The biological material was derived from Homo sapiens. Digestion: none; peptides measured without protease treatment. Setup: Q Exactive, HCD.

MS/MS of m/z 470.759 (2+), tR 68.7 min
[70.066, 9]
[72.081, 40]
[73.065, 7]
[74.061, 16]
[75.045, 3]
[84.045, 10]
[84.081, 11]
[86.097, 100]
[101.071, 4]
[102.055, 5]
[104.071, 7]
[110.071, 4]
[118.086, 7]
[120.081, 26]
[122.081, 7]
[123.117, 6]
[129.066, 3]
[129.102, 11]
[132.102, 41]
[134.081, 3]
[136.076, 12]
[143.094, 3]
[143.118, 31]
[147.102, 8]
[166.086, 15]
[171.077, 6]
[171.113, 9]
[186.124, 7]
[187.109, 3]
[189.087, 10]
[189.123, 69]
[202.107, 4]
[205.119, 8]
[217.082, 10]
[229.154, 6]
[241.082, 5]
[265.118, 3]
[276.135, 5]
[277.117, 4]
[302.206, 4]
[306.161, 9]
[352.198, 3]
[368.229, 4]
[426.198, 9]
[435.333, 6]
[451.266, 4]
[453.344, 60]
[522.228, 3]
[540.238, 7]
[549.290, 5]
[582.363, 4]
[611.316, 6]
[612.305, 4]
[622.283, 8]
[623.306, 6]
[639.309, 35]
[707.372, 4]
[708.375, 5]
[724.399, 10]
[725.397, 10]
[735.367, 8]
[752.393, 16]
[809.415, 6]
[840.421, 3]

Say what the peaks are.
132.102 y1+ +L, 189.123 y2+ +G, 302.206 y3+ +I, 241.082 b2+ +[Gln->pyro-Glu]-QE, 426.198 b4+ +GK, 540.238 b5+ +N, 639.309 b6+ +V, 752.393 b7+ +I, 809.415 b8+ +G, 171.113 y2-H2O+, 522.228 b5-H2O+, 622.283 b6-NH3+, 735.367 b7-NH3+, 84.045 a1+, 611.316 a6+, 724.399 a7+, 186.124 int. GK, 72.081 imm. V, 84.081 imm. K-NH3, 86.097 imm. L/I, 101.071 imm. Q, 102.055 imm. E

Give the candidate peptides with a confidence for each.
[Gln->pyro-Glu]-QEGKNVIGL
Conf.: very strong
Competing matches: none